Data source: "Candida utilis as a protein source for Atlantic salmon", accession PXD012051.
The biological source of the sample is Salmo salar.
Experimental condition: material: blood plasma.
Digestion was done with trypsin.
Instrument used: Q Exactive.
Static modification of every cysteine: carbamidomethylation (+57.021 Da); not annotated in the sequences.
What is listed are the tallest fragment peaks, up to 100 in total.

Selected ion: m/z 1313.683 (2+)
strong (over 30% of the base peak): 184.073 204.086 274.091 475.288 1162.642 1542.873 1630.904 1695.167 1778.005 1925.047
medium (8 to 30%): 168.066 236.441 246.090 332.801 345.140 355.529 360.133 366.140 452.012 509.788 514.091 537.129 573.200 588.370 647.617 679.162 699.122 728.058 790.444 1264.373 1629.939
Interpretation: TENMNIFFSPLGIATSLAMLSLGAK
Reliability: highly likely
Competing matches: n/a
Modified residues: none; Chemical formula: C118H192N28O35S2; Calculated mass: 2625.3546 Da; Intensity explained: 33%; Backbone bonds with an ion: 7 of 24; Source protein: Alpha-1-antitrypsin homolog (LOC106608112, A0A1S3SAE4); Location: 79-103; Organism: Salmo salar; Cleavage: one end was not made by the enzyme; Residues whose order the peaks leave open: T1-N3, M4-F8, P10-I13, A14-L17, A18-M19, S21-K25
What each peak is:
475.288 y5
588.370 y6
790.444 y8
1162.642 y12
1542.873 y16
1629.939 y17
345.140 b3
573.200 b5-NH3
360.133 int NMN